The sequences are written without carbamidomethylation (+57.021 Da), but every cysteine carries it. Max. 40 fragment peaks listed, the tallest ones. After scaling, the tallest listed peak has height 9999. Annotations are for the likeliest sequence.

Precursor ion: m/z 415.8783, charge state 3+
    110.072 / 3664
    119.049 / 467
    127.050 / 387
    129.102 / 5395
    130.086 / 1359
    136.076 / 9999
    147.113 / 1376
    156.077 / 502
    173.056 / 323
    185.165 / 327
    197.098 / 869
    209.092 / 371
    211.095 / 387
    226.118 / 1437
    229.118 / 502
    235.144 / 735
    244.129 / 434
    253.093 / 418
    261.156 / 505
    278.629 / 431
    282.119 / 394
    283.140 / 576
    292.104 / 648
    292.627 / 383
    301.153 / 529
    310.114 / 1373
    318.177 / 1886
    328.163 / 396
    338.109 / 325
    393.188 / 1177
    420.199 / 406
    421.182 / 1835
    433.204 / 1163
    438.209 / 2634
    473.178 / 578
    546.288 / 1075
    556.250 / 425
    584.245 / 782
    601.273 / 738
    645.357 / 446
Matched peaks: imm. H (110.07); y1-H2O (129.10); y1-NH3 (130.09); imm. Y (136.08); y1 (147.11); b4-NH3++ (211.10); int LD (229.12); b3-H2O (283.14); b5-NH3++ (292.63); b3 (301.15); b4-H2O (420.20); b4-NH3 (421.18); b4 (438.21); b5-NH3 (584.25); b5 (601.27); y6 (645.36)
Top hit: NVSHYLDAAQK
Probability: 90%
Modifications: none | Theoretical neutral mass: 1244.6149 Da | Precursor mass error: -1.5 ppm | Matched intensity: 65% | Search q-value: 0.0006

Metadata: enzyme=trypsin.